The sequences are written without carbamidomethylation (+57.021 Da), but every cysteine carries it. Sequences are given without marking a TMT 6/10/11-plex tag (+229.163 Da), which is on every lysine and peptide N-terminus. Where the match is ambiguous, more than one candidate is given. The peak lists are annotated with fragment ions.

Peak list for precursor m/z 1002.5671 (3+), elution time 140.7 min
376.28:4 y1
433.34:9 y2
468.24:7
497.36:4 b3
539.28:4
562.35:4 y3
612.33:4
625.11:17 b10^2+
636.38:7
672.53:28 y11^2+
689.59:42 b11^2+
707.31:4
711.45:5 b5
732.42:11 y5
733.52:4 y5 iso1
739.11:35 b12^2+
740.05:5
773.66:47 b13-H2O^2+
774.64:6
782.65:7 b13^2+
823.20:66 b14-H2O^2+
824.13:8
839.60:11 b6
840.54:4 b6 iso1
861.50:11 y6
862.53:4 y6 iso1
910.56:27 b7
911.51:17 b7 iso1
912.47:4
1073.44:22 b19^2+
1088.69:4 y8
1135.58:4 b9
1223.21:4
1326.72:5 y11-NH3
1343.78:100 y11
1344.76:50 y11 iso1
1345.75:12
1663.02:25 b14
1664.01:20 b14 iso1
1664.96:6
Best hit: PGLTIQAPQLEVSVPSANIEGLEGK
Estimated confidence: 99%
Mods: only the fixed ones
Elemental formula: C128[13C]8H227N31[15N]2O42
Theoretical neutral mass: 3004.6850 Da
Backbone bonds with an ion: 16 of 24
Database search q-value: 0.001
Protein match: Neuroblast differentiation-associated protein AHNAK (AHNAK, Q09666)
Position in protein: 345-369
Taxon: Homo sapiens
Measured neutral mass: 3004.679 Da
Residues the ladder does not order: P1-L3, T4-I5, P8-Q9, P15-A17, N18-I19, G21-L22

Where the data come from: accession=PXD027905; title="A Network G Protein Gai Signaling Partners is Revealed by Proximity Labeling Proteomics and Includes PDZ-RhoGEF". Sample source (organism): Homo sapiens. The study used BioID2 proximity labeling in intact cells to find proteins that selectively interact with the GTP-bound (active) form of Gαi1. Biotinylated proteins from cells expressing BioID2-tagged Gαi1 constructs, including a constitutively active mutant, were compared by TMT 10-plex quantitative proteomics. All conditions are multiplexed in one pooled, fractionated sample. Digestion of the proteins employed trypsin. Acquisition: CID on Orbitrap Fusion. Fragment masses are of low resolution, good to about 0.5 m/z.